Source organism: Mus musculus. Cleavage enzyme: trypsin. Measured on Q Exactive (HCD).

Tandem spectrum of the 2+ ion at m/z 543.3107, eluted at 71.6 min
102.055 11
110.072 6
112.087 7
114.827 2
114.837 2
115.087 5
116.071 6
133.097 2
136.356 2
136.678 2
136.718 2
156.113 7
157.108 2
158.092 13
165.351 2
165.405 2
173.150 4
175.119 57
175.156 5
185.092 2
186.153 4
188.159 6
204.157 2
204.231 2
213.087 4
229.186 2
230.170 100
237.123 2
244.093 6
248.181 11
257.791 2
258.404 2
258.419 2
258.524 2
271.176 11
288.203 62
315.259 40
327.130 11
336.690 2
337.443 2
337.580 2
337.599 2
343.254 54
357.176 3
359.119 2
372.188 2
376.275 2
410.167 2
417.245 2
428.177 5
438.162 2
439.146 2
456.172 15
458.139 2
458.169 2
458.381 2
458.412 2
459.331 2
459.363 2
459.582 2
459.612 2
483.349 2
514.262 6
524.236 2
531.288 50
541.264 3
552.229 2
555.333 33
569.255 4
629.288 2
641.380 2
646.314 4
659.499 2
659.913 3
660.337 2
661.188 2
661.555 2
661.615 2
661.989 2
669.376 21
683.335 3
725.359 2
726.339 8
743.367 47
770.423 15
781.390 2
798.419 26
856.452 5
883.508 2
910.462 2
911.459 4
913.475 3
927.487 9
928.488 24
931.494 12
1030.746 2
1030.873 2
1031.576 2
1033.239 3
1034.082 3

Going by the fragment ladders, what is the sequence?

A precursor at m/z 543.3107 with charge 2+ means a neutral mass of 1084.607 Da.

y series from the C-terminal end, starting value H2O + H+ (19.018):
y1 175.119: +156.101 = R
y2 288.203: +113.084 = L/I
y3 417.245: +129.042 = E
y4 531.288: +114.043 = N
y5 646.314: +115.026 = D
y6 743.367: +97.053 = P
Gap from the last y ion to MH+: 342.25 = L/I with the terminal +229.16

The b ions, taken from the N-terminus, build up from a proton (1.007):
b1 343.254: +342.247 = L/I with the terminal +229.16
b3 555.333: +212.079 = a gap (could be D + P, in either order)
b4 669.376: +114.043 = N
b5 798.419: +129.043 = E
From: last b ion; to: whole peptide (MH+ - H2O); difference: 269.18 = a gap (could be L/I + R, in either order)

We match the spectrum to [+229.1629]-LPDNELR, calculated mass 1084.608 Da. Caveat: nothing in these steps tells L from I.

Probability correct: 0.99
Peaks accounted for: 230.170 [tag ion] | 288.203 [y2] | 175.119 [y1] | 343.254 [b1] | 531.288 [y4] | 743.367 [y6] | 315.259 [a1] | 555.333 [b3] | 798.419 [b5] | 669.376 [b4] | 770.423 [a5] | 456.172 [int. PDNE] | 158.092 [y1-NH3] | 327.130 [int. PDN] | 102.055 [imm E] | 271.176 [y2-NH3] | 726.339 [y6-NH3] | 112.087 [imm R-NH3] | 244.093 [int. NE] | 514.262 [y4-NH3] | 213.087 [int. PD] | 569.255 [int. PDNEL] | 646.314 [y5] | 357.176 [int. NEL] | 157.108 [y1-H2O] | 641.380 [a4] | 185.092 [int. PD-CO] | 359.119 [int. DNE] | 417.245 [y3] | 781.390 [b5-NH3] | 629.288 [y5-NH3] | 372.188 [y6^2+] | 725.359 [y6-H2O]